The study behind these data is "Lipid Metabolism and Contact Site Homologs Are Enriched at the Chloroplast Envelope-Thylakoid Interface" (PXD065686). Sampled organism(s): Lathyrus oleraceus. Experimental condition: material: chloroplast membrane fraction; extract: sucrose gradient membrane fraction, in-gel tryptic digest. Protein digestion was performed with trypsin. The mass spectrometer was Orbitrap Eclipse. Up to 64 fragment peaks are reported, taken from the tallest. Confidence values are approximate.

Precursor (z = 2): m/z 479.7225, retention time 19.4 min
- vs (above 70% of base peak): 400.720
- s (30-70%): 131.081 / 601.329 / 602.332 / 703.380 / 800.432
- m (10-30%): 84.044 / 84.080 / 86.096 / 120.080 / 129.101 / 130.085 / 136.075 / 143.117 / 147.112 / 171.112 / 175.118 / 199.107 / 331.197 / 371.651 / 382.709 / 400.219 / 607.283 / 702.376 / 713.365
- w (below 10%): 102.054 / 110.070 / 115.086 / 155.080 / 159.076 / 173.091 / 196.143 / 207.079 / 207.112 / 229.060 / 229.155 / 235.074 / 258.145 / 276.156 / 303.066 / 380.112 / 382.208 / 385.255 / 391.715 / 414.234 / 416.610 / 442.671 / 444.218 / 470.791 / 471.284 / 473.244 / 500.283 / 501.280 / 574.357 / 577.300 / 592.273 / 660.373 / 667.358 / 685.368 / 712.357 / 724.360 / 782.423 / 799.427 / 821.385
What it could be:
1) M(+15.99)SFVM(+15.99)PSK: 90%
Mods: oxidation on M1 and oxidation on M5
Theoretical neutral mass: 957.4300 Da
Error: +0.5 ppm
Matched intensity: 17%
Backbone bonds with an ion: 4 of 7
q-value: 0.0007
Protein match: Heme-binding-like protein At3g10130, chloroplastic (KIW84_031328, A0A9D4XRL3)
Precursor neutral mass: 957.430 Da
Peak annotations: 84.080 K-NH3 immonium; 120.080 F immonium; 129.101 y1-H2O; 130.085 y1-NH3; 147.112 y1; 207.079 a2; 235.074 b2; 331.197 y3; 414.234 y4-CH4SO; 577.300 y5; 660.373 y6-CH4SO